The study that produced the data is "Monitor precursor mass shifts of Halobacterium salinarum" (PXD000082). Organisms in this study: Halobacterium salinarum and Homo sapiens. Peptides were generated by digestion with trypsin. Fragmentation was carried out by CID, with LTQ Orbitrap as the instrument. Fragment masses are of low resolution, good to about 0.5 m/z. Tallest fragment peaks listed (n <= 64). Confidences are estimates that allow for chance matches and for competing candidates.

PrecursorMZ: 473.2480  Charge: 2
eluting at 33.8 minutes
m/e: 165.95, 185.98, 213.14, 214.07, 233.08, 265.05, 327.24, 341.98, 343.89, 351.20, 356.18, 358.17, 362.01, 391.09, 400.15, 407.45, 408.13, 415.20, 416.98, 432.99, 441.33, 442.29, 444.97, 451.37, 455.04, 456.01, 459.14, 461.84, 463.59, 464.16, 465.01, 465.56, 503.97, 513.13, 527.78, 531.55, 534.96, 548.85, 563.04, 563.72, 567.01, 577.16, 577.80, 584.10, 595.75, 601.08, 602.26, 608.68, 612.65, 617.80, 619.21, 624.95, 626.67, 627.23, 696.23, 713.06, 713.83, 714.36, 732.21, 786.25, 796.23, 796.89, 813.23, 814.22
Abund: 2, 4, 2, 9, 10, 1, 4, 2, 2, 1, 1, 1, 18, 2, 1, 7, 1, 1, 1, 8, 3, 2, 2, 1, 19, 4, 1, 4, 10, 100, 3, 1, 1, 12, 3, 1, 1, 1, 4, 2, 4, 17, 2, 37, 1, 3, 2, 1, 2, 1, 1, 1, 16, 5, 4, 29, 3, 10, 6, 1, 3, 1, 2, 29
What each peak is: 464.16: precursor-H2O++ | 584.10: b6 | 713.06: b7 | 814.22: b8 | 362.01: y3 | 513.13: b5 | 714.36: y7-H2O | 233.08: y2 | 214.07: b2 | 432.99: y4 | 732.21: y7 | 327.24: b3 | 567.01: b6-NH3 | 696.23: b7-NH3 | 185.98: a2 | 601.08: y6-H2O | 796.23: b8-H2O | 602.26: y6-H2O iso1
Peptide: NVLDAAETL (confident, 99%)
Chemical formula: C40H68N10O16 | Bonds covered: 6 of 8 | Protein match: Histidine--tRNA ligase (hisS, Q9HNP5) | Organism: Halobacterium salinarum | Neutral mass: 944.481 Da | Termini: one end was not made by the enzyme | Order not shown by the fragments: N1-V2, D4-A5